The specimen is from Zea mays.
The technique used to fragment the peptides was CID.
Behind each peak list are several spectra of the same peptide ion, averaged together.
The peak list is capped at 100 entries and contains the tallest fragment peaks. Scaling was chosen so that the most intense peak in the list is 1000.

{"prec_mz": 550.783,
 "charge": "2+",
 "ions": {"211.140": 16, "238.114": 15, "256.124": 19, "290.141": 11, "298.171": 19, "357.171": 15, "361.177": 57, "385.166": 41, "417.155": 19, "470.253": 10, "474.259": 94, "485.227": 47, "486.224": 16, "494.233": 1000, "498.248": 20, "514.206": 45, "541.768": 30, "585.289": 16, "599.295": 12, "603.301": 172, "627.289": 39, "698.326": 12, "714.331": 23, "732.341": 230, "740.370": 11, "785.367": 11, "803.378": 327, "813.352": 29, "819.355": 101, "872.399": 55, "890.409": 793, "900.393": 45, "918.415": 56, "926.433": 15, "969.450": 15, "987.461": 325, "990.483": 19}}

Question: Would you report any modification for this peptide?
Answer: The answer is no.

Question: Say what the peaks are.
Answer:
- y2, 290.141
- y3, 361.177
- y4, 474.259
- y5, 603.301
- y6, 732.341
- y7, 803.378
- y8, 890.409
- y9, 987.461
- y9 2+, 494.233
- b2, 211.140
- b3, 298.171
- b5, 498.248
- b6, 627.289
- b7, 740.370
- b9, 926.433
- y5-H2O, 585.289
- y6-H2O, 714.331
- y7-H2O, 785.367
- y8-H2O, 872.399
- y9-H2O, 969.450
- y9-H2O 2+, 485.227
- a5, 470.253
- a6, 599.295
- p-H2O 2+, 541.768
- internal PSA-H2O, 238.114
- internal PSA, 256.124
- internal PSAE, 385.166
- internal SAEE, 417.155
- internal PSAEE, 514.206

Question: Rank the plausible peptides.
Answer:
* IPSAEEIADR (0.99)

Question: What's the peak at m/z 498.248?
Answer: m/z 498.248 represents b5, namely the first 5 residues (IPSAE), charge 1+.

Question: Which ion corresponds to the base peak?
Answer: The ion at m/z 494.233 is y9 2+, corresponding to the last 9 residues (PSAEEIADR), charge 2+.

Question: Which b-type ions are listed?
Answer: b2, b3, b5, b6, b7 and b9.

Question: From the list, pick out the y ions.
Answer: y2, y3, y4, y5, y6, y7, y8 and y9.